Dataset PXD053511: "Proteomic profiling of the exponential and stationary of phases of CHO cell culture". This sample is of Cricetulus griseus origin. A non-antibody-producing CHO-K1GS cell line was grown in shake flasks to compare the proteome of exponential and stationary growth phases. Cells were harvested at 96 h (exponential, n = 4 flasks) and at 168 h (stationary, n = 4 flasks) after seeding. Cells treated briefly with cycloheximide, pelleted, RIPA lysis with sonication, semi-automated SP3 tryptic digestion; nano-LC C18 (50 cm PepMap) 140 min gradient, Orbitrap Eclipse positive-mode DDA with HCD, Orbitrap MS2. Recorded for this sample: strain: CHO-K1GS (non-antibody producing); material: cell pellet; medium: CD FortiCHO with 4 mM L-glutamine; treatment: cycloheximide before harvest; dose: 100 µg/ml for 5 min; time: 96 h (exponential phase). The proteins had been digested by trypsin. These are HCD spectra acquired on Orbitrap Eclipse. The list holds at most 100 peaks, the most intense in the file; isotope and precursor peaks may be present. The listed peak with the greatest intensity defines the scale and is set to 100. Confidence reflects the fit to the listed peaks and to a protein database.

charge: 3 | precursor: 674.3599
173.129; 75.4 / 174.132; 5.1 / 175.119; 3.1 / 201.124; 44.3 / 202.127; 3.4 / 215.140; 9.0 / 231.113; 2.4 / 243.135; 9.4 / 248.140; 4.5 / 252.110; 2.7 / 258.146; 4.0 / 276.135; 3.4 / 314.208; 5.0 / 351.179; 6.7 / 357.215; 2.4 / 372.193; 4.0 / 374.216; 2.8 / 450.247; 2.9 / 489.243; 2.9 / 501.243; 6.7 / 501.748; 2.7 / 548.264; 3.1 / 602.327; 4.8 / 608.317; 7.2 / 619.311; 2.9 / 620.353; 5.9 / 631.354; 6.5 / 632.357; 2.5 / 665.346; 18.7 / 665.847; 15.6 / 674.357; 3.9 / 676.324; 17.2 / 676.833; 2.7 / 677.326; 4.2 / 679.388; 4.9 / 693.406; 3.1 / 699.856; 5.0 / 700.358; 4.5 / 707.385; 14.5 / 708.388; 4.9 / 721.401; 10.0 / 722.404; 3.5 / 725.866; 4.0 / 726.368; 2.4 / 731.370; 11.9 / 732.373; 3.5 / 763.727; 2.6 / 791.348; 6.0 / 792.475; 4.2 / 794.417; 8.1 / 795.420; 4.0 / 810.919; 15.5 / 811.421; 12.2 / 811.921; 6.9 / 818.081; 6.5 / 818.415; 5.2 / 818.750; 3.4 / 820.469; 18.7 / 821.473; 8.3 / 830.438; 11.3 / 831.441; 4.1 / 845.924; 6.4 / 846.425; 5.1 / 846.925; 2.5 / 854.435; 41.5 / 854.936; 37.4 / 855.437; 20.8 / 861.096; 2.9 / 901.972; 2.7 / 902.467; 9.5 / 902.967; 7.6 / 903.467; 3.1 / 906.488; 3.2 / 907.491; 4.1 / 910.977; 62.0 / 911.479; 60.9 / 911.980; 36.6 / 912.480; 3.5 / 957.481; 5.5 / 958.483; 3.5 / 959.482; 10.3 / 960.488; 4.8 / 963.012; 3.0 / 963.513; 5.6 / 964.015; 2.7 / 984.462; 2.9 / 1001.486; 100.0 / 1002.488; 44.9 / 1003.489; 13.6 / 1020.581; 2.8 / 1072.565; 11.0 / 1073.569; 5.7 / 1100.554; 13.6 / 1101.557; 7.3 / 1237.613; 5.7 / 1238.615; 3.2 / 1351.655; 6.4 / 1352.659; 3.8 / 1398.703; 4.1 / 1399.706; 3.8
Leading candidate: TVISGLVNHVPLDQMQNR
Estimated probability: 0.99
Modifications: none
Molecular formula: C86H145N27O27S
Calculated mass: 2020.0524 Da
Mass error: +2.7 ppm
Backbone bonds with an ion: 12 of 17
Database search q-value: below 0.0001
Observed mass: 2020.058 Da
Fragment ions:
1001.486,y(8)+
173.129,a(2)+
910.977,y(16)++
911.479,y(16)++ isotope
1002.488,y(8)+ isotope
201.124,b(2)+
854.435,y(15)++
854.936,y(15)++ isotope
911.980,y(16)++ 2nd isotope
855.437,y(15)++ 2nd isotope
676.324,y(5)+
810.919,y(14)++
1003.489,y(8)+ 2nd isotope
1100.554,y(9)+
811.421,y(14)++ isotope
902.467,y(16)-NH3++
794.417,b(15)-NH3++
902.967,y(16)-NH3++ isotope
1101.557,y(9)+ isotope
811.921,y(14)++ 2nd isotope
351.179,internal-VNH
501.243,y(8)++
845.924,y(15)-NH3++
1351.655,y(11)+
791.348,y(6)+
1237.613,y(10)+
174.132,a(2)+ isotope
846.425,y(15)-NH3++ isotope
314.208,b(3)+
677.326,y(5)+ isotope
725.866,y(12)++
258.146,internal-ISG
674.357,precursor+++
1352.659,y(11)+ isotope
912.480,y(16)++ 3rd isotope
202.127,b(2)+ isotope
1238.615,y(10)+ isotope
175.119,y(1)+
903.467,y(16)-NH3++ 2nd isotope
548.264,y(4)+
619.311,y(10)++
984.462,y(8)-NH3+
450.247,internal-VNHV
1020.581,b(10)+
252.110,internal-NH
901.972,y(16)-H2O++
501.748,y(8)++ isotope
846.925,y(15)-NH3++ 2nd isotope
357.215,internal-VISG
726.368,y(12)++ isotope
Probably co-isolated: QFLEVELDQAR, charge 2, m/z 674.35; its peaks: b(2)+ 276.135, y(3)+ 374.216, y(4)+ 489.243, y(5)+ 602.327, y(6)+ 731.370, y(7)+ 830.438, y(8)+ 959.482, y(9)+ 1072.565